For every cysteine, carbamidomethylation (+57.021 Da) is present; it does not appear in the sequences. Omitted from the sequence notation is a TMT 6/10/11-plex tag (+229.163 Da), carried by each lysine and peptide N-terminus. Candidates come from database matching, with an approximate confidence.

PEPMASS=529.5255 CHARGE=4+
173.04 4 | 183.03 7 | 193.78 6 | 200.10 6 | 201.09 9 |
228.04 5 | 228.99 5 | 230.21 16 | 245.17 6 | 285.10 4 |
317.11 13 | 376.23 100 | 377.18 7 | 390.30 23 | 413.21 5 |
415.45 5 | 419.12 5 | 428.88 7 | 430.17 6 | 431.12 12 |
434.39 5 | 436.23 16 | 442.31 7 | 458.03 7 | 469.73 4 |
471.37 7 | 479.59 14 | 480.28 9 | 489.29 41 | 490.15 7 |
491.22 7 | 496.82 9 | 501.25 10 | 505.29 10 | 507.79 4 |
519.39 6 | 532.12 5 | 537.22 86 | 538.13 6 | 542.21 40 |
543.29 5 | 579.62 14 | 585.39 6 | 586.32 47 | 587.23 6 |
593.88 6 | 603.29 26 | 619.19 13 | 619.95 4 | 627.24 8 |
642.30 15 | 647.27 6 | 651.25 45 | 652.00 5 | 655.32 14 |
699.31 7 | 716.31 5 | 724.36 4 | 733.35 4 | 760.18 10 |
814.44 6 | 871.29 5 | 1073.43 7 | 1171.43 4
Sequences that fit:
1) SPQIS(ph)M(ox)SDIDLNLK	0.90
2) SPQISM(ox)S(ph)DIDLNLK	0.10
The peaks do not settle the modification site.
PTMs: phosphorylation on S5 and oxidation on M6
Formula: C82[13C]8H154N19[15N]2O32PS
Monoisotopic mass: 2114.0736 Da
Precursor mass error: -0.3 ppm
Bonds covered: 8 of 13
Species: Homo sapiens
Order not fixed by the main ion series: P2-Q3, M6-D8, I9-L11
Assigned peaks, taking the likeliest candidate: 245.17 (y2++); 317.11 (b1); 376.23 (y1); 377.18 (y1 isotope); 436.23 (b6-H3PO4++); 471.37 (y2-H2O); 479.59 (b7-H3PO4++); 489.29 (y2); 490.15 (y2 isotope); 505.29 (p-H3PO4++++); 537.22 (b8-H3PO4++); 542.21 (b3); 543.29 (b3 isotope); 585.39 (y3-H2O); 586.32 (b8++); 593.88 (b9-H3PO4++); 603.29 (y3); 647.27 (y9++); 651.25 (b10-H3PO4++); 655.32 (b4); 724.36 (b5-H3PO4); 871.29 (b6-H3PO4); 1073.43 (b8-H3PO4); 1171.43 (b8)

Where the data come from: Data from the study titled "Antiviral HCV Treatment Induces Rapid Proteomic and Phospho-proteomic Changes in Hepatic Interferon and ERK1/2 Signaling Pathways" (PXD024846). The sample was taken from Homo sapiens. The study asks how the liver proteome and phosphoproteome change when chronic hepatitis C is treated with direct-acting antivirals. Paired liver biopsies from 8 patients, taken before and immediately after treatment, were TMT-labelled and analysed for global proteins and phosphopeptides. Experimental condition: material: liver biopsy; clinical group: chronic hepatitis C virus infection; treatment: before and after direct-acting antiviral therapy mixed in TMT plex. Note that the instrument was Orbitrap Fusion. Fragments were measured at unit resolution, so match them within 0.5 m/z.